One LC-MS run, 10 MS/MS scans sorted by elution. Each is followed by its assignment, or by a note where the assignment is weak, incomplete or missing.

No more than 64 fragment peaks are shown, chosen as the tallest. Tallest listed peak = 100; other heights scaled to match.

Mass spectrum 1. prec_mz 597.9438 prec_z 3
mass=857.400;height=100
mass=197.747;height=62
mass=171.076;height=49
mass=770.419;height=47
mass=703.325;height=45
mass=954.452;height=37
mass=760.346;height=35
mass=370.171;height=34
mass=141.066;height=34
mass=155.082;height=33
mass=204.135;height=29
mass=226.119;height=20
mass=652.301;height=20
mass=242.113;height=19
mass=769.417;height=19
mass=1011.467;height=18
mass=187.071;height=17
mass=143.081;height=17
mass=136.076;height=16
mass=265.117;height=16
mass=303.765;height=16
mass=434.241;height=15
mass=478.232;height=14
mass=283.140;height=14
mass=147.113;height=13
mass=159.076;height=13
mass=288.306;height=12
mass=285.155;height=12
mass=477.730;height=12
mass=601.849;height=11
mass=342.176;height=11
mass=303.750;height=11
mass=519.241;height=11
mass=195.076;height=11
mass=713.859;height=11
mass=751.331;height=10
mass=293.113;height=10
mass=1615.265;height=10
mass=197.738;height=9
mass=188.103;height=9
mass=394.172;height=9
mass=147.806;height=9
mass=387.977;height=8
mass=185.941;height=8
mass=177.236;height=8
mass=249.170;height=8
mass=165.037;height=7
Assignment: GEP[Oxidation]GAAGPQGPPGPSGEEGK (speculative) / GEPGAAGP[Oxidation]QGPPGPSGEEGK (speculative)
The site of the modification is ambiguous.
Marked peaks (first sequence):
  147.113 y_1
  159.076 a_2
  187.071 b_2
  204.135 y_2
  226.119 internal AGP
  242.113 internal P[Oxidation]GA
  283.140 internal GPQ
  370.171 internal P[Oxidation]GAAG
  477.730 y_10++
  519.241 y_5
  703.325 y_7
  760.346 y_8
  857.400 y_9
  954.452 y_10
  1011.467 y_11

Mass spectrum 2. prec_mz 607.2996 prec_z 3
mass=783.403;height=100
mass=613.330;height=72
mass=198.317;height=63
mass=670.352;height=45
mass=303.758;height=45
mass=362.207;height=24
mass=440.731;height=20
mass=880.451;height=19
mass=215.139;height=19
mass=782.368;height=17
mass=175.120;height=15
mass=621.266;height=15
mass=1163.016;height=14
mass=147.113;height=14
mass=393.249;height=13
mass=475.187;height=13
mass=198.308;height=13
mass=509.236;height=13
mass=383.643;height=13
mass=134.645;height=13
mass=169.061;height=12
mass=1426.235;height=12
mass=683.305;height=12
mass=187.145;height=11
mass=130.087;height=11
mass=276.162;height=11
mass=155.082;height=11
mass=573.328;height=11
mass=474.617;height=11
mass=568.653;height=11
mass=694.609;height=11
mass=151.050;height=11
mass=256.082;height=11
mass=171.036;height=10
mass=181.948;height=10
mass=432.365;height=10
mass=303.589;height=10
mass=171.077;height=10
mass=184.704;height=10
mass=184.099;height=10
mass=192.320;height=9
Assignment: TGP[Oxidation]P[Oxidation]GPSGISGPP[Oxidation]GPP[Oxidation]GAAGK (speculative) / TGPP[Oxidation]GP[Oxidation]SGISGPP[Oxidation]GPP[Oxidation]GAAGK (speculative)
The site of the modification is ambiguous.
Marked peaks (first sequence):
  130.087 y_1-NH3
  147.113 y_1
  440.731 y_10++
  509.236 internal P[Oxidation]GPP[Oxidation]GA
  613.330 y_7
  670.352 y_8
  683.305 b_8
  783.403 y_9
  880.451 y_10

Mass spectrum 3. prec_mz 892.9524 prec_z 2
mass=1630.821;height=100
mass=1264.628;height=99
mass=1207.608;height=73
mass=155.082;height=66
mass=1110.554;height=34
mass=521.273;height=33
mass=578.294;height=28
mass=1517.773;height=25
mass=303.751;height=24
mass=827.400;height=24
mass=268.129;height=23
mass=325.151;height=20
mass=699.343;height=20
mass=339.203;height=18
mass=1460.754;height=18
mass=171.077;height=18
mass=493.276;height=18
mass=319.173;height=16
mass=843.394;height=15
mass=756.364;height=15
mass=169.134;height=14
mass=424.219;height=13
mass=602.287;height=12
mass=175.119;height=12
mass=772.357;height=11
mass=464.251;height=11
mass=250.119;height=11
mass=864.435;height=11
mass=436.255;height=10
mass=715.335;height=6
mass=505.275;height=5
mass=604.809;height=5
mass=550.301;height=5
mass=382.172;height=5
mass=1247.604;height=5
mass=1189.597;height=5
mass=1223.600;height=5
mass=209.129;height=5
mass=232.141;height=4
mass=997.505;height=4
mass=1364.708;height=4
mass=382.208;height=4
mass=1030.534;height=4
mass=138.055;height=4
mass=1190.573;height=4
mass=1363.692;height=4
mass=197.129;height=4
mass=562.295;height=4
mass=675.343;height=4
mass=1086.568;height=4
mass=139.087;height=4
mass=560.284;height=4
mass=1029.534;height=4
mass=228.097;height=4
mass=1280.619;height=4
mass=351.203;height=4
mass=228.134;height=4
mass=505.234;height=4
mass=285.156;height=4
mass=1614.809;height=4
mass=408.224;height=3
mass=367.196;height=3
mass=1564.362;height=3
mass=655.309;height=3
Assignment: GPP[Oxidation]GPVGPP[Oxidation]GLAGPPGESGR (fair)
Marked peaks:
  155.082 b_2
  169.134 internal PV-CO
  171.077 internal P[Oxidation]G
  175.119 y_1
  197.129 internal PV
  232.141 y_2
  250.119 b_3-H2O
  268.129 b_3
  319.173 y_3
  325.151 b_4
  339.203 internal LAGP
  351.203 internal PVGP
  367.196 internal P[Oxidation]GPV
  424.219 internal P[Oxidation]GPVG
  464.251 internal PP[Oxidation]GPV
  493.276 a_6
  505.234 y_5
  521.273 b_6
  550.301 a_7
  560.284 b_7-H2O
  578.294 b_7
  602.287 y_6
  675.343 b_8
  699.343 y_7
  756.364 y_8
  827.400 y_9
  864.435 y_19++
  997.505 y_11
  1029.534 b_12
  1030.534 b_12 isotope
  1086.568 b_13
  1110.554 y_12
  1189.597 y_13-H2O
  1190.573 y_13-NH3
  1207.608 y_13
  1247.604 y_14-NH3
  1264.628 y_14
  1363.692 y_15
  1364.708 y_15 isotope
  1460.754 y_16
  1517.773 y_17
  1630.821 y_18

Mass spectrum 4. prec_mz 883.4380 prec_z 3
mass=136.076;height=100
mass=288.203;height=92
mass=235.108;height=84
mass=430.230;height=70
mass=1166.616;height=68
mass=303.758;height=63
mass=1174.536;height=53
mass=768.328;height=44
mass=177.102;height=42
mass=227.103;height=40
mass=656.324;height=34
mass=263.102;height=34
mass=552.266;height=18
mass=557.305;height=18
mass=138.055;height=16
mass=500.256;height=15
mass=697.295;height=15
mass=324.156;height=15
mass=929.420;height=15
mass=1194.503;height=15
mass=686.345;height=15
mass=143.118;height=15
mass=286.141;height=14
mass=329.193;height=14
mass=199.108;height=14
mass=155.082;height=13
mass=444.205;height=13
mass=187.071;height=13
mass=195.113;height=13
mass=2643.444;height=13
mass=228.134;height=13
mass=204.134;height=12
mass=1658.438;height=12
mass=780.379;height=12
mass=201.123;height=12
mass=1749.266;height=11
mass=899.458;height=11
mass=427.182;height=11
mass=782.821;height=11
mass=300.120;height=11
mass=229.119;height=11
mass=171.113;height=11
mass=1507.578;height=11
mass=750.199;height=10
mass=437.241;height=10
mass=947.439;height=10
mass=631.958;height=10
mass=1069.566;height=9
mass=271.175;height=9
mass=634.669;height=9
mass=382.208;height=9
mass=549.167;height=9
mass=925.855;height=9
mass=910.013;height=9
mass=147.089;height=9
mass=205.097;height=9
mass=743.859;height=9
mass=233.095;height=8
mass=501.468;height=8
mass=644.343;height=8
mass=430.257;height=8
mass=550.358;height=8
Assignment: MEGEIHAPDVDISSPGINVEGPDIR picked at isotope +1 (good)
Intensity explained: 26%
Marked peaks:
  233.095 a_2
  271.175 y_2-NH3
  286.141 internal VEG
  288.203 y_2
  382.208 internal PGIN
  427.182 internal PDVD
  557.305 y_5
  686.345 y_6
  697.295 b_6
  768.328 b_7
  899.458 y_8
  1069.566 y_10
  1166.616 y_11
  1194.503 b_11

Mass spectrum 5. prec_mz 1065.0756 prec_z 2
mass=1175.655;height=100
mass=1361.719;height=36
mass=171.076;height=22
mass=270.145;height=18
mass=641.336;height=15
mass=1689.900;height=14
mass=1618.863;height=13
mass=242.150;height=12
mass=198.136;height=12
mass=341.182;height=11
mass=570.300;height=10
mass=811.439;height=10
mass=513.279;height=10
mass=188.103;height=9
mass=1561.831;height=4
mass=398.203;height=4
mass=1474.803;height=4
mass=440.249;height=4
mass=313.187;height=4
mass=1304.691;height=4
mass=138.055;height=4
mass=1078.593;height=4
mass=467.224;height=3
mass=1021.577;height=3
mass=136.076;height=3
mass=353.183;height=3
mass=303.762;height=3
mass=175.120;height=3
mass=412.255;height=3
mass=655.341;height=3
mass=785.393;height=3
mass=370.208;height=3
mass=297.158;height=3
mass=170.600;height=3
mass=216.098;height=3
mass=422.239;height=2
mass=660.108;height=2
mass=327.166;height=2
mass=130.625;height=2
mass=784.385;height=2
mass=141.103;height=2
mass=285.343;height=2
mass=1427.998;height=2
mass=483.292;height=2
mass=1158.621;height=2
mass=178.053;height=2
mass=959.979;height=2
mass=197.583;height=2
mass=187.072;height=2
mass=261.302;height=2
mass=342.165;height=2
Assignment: GLP[Oxidation]GVAGSLGEPGPLGIAGPP[Oxidation]GAR (fair)
Marked peaks:
  171.076 internal P[Oxidation]G
  175.120 y_1
  187.072 internal GE
  216.098 internal AGS
  242.150 internal GIA
  270.145 internal P[Oxidation]GV
  313.187 a_4
  341.182 b_4
  398.203 internal P[Oxidation]GVAG
  412.255 a_5
  422.239 b_5-H2O
  440.249 b_5
  513.279 y_5
  570.300 y_6
  641.336 y_7
  655.341 b_8
  811.439 y_9
  1021.577 y_11
  1078.593 y_12
  1158.621 y_13-NH3
  1175.655 y_13
  1304.691 y_14
  1361.719 y_15
  1474.803 y_16
  1561.831 y_17
  1618.863 y_18
  1689.900 y_19

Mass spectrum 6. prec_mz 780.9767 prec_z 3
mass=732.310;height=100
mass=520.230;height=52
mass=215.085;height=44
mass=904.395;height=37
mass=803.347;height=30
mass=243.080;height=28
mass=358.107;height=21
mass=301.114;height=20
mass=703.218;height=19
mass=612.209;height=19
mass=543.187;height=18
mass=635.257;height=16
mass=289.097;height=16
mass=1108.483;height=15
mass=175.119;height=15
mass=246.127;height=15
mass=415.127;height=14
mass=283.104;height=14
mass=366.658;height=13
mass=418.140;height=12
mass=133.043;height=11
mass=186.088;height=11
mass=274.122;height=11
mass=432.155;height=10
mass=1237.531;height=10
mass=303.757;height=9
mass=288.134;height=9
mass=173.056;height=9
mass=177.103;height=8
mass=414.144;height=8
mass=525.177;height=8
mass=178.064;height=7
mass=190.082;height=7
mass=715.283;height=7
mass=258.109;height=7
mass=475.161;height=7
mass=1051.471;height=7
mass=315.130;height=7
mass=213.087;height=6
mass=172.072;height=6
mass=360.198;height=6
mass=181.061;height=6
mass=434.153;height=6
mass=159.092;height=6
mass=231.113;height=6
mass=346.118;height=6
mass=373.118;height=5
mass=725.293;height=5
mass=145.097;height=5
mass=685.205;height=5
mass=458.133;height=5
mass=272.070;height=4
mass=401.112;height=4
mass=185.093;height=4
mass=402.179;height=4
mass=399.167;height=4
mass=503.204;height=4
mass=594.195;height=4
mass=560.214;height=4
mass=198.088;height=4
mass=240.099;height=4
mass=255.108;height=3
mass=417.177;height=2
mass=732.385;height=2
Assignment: C[Pyro-carbamidomethyl]VDGQC[Carbamidomethyl]IC[Carbamidomethyl]QEGFTAPDC[Carbamidomethyl]GQR (fair)
Marked peaks:
  133.043 immonium C(cam)
  173.056 internal DG
  175.119 y_1
  185.093 internal PD-CO
  186.088 internal GQ
  213.087 internal PD
  215.085 a_2
  240.099 internal QE-H2O
  243.080 b_2
  246.127 internal C[Carbamidomethyl]I-CO
  258.109 internal QE
  274.122 internal C[Carbamidomethyl]I
  289.097 internal QC[Carbamidomethyl]
  301.114 internal DGQ
  315.130 internal QEG
  346.118 internal GQC[Carbamidomethyl]
  358.107 b_3
  360.198 y_3
  366.658 y_6++
  373.118 internal PDC[Carbamidomethyl]
  402.179 y_7++
  415.127 b_4
  418.140 internal C[Carbamidomethyl]QE
  434.153 internal C[Carbamidomethyl]IC[Carbamidomethyl]
  475.161 internal C[Carbamidomethyl]QEG
  503.204 y_4-NH3
  520.230 y_4
  525.177 b_5-H2O
  543.187 b_5
  635.257 y_5
  685.205 b_6-H2O
  703.218 b_6
  715.283 y_6-NH3
  732.310 y_6
  803.347 y_7
  904.395 y_8
  1051.471 y_9
  1108.483 y_10
  1237.531 y_11

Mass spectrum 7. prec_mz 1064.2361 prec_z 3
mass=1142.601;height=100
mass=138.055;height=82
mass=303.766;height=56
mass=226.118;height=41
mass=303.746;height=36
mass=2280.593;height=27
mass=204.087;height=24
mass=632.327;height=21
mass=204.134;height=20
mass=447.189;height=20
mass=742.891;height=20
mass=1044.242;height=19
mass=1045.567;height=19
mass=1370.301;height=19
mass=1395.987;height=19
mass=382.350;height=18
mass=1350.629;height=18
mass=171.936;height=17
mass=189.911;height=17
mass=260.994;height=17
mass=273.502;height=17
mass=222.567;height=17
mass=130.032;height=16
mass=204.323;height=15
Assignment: DSKPGLAIGGNIQAPQLEVSAPSLNVEGIEGK picked at isotope +2 (tentative)
Marked peaks:
  204.134 y_2
  632.327 y_6
  1045.567 y_10
  1142.601 y_11

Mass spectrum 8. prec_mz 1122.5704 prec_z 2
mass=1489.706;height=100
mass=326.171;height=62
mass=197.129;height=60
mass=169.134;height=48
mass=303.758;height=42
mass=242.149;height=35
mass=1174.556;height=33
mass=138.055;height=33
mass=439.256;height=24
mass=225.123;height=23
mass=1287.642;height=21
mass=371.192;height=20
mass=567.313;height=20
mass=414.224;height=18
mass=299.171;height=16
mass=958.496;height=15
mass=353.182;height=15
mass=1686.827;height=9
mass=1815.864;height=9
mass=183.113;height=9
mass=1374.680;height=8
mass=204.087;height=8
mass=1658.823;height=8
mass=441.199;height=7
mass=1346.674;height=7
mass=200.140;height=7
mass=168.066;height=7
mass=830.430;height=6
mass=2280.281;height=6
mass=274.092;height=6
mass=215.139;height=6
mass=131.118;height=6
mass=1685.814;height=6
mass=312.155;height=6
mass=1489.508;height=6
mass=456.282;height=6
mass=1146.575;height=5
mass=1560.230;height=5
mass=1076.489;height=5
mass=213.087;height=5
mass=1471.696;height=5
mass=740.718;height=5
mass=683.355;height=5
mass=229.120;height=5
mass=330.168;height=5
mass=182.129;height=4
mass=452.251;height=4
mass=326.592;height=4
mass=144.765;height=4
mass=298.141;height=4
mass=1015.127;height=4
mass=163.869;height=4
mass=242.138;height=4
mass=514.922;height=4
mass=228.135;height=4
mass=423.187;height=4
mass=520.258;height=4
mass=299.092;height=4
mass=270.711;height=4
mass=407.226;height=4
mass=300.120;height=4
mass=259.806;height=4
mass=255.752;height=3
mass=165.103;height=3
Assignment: AWRPTAFQSELSDPVELQVA (good)
Intensity explained: 49%
Marked peaks:
  299.171 y_3-H2O
  300.120 internal SDP
  312.155 internal DPV
  326.171 internal PVE
  330.168 internal SEL
  353.182 internal ELQ-H2O
  371.192 internal ELQ
  414.224 b_3
  439.256 internal PVEL
  441.199 internal DPVE
  567.313 internal PVELQ
  683.355 b_6
  830.430 b_7
  958.496 b_8
  1146.575 a_10
  1174.556 b_10
  1287.642 b_11
  1374.680 b_12
  1471.696 b_13-H2O
  1489.706 b_13
  1685.814 b_15
  1686.827 b_15 isotope

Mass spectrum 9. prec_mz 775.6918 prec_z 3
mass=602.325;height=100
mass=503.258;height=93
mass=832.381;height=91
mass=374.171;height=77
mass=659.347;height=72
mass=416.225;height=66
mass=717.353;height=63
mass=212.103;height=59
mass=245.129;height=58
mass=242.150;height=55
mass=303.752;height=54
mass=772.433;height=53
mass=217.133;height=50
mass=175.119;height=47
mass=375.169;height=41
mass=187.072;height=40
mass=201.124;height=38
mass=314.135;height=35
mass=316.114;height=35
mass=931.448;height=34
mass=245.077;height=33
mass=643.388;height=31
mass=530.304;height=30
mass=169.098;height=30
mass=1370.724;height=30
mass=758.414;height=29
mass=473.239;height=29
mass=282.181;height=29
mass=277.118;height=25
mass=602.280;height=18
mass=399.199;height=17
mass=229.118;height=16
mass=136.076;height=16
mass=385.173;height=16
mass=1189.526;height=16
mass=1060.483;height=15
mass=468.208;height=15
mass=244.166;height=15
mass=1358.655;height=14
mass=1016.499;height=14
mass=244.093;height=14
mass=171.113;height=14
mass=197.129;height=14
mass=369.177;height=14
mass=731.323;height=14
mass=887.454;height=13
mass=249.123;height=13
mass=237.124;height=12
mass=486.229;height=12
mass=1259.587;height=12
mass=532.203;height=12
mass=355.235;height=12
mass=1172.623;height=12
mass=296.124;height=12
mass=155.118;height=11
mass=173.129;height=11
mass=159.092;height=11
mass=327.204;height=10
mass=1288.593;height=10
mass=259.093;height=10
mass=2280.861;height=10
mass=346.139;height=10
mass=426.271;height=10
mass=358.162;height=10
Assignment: ADEFSIPFEVEEVDDVSPGSR picked at isotope +1 (firm)
Intensity explained: 42%
Marked peaks:
  175.119 y_1
  187.072 b_2
  316.114 b_3
  358.162 internal EVE
  374.171 internal PFE
  399.199 y_4-NH3
  416.225 y_4
  473.239 internal PFEV
  486.229 y_5-NH3
  503.258 y_5
  532.203 b_5-H2O
  602.280 internal PFEVE
  602.325 y_6
  717.353 y_7
  731.323 internal PFEVEE
  832.381 y_8
  931.448 y_9
  1060.483 y_10
  1189.526 y_11
  1288.593 y_12

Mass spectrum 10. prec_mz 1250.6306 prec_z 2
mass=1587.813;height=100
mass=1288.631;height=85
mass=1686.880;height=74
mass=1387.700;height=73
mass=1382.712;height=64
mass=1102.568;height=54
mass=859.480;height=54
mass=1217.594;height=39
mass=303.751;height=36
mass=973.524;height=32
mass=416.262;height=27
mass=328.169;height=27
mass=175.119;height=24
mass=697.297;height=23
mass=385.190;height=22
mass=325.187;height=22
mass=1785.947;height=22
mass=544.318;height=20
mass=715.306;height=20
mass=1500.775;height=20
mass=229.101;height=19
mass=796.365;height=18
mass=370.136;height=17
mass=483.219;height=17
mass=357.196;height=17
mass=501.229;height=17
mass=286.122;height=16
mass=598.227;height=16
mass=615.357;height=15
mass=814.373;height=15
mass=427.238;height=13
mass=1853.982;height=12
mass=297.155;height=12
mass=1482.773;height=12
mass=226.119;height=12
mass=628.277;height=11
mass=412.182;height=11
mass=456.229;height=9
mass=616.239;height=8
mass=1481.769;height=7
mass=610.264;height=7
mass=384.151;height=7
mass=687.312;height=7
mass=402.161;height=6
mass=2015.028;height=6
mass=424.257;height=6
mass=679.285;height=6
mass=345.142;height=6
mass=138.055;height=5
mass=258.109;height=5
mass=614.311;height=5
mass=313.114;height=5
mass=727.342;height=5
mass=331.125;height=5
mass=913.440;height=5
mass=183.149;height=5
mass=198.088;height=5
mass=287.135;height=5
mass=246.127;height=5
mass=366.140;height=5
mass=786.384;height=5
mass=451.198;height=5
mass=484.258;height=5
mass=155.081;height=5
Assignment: VSN[Deamidated]GAGPMVVSLVADENPFAQGALR (fair)
Marked peaks:
  155.081 internal GP
  175.119 y_1
  226.119 internal AGP
  229.101 internal PM
  286.122 internal GPM
  328.169 internal PMV
  331.125 internal SN[Deamidated]GA
  385.190 internal GPMV
  412.182 b_5-H2O
  416.262 y_4
  427.238 internal PMVV
  544.318 y_5
  615.357 y_6
  687.312 a_8
  697.297 b_8-H2O
  715.306 b_8
  786.384 a_9
  796.365 b_9-H2O
  814.373 b_9
  859.480 y_8
  913.440 b_10
  973.524 y_9
  1102.568 y_10
  1217.594 y_11
  1288.631 y_12
  1387.700 y_13
  1482.773 y_14-H2O
  1500.775 y_14
  1587.813 y_15
  1686.880 y_16
  1785.947 y_17

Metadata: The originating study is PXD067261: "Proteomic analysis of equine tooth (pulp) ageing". Sample organism: Equus caballus. Label-free proteomics of horse cheek tooth dental pulp to characterise protein changes with ageing and dental disease. Teeth came from mature adult, old healthy and diseased (apical infection) horses, with old healthy teeth as age-matched controls for disease. Sample conditions: material: dental pulp of cheek tooth; extract: guanidine hydrochloride extract. Digested with trypsin. Instrument | Q Exactive HF.